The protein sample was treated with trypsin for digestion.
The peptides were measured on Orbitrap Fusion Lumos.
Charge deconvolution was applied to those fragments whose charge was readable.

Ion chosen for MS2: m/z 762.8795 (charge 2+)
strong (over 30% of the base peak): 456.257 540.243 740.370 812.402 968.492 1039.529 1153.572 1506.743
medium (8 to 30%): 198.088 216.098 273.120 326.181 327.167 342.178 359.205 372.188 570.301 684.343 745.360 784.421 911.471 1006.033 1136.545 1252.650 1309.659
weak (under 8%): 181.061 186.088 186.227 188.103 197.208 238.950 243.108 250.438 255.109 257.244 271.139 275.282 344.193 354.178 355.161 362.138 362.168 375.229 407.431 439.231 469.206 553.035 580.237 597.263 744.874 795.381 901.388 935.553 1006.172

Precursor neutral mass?
The neutral mass is 1523.744 Da, from (m/z − 1.00728) × 2.

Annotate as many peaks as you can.
y3 +PSR	359.21
y4 +P	456.26
y5 +N	570.30
y6 +N	684.34
y7 +Q	812.40
y8 +V	911.47
y9 +G	968.49
y10 +A	1039.53
y11 +N	1153.57
y12 +V	1252.65
y13 +G	1309.66
b2 +QS	216.10
b3 +G	273.12
b4 +V	372.19
y3-NH3	342.18
y4-NH3	439.23
y7-NH3	795.38
y11-NH3	1136.55
b2-H2O	198.09
b3-H2O	255.11
b4-H2O	354.18
b4-NH3	355.16
b5-NH3	469.21
b6-NH3	540.24
b7-NH3	597.26
a2	188.10
a4	344.19
int. NA	186.09
int. QN	243.11
int. GVN	271.14

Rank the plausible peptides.
QSGVNAGVQNNPPSR (prob. 99%)

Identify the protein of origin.
mRNA 3'-end-processing protein RNA15 (RNA15, P25299), residues 4 to 18.

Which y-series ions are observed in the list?
y3, y4, y5, y6, y7, y8, y9, y10, y11, y12 and y13.

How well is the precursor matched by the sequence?
Expected m/z 762.8793; deviation +0.2 ppm.

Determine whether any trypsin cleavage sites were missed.
No missed sites.